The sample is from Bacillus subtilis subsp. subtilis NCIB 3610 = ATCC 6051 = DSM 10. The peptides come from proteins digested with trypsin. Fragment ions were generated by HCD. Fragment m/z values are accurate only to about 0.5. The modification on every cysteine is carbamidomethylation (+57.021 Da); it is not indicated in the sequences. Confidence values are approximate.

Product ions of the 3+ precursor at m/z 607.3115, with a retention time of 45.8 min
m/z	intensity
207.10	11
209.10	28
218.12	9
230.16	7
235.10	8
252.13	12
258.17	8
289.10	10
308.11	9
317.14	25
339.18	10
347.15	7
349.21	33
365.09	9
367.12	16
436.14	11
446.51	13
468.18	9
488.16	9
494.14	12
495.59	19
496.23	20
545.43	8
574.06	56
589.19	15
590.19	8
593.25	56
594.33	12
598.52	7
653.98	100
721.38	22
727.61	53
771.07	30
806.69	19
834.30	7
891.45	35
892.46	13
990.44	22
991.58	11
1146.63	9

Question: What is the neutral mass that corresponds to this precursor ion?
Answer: Mass (neutral) 1818.913 Da, computed as (m/z − 1.00728) × 3.

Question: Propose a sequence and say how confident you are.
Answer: (-17.03)-QPASFCGVVGLKPTYGR
Confidence: high

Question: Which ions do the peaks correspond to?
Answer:
b_2 209.10
a_3 252.13
b_4 367.12
y_8^2 446.51
b_10^2 494.14
y_9^2 495.59
y_4 496.23
y_10^2 545.43
y_11^2 574.06
y_5 593.25
y_5 isotope 594.33
y_12^2 653.98
y_6 721.38
y_13^2 727.61
y_14^2 771.07
y_15^2 806.69
y_7 834.30
y_8 891.45
y_8 isotope 892.46
y_9 990.44
y_9 isotope 991.58
y_11 1146.63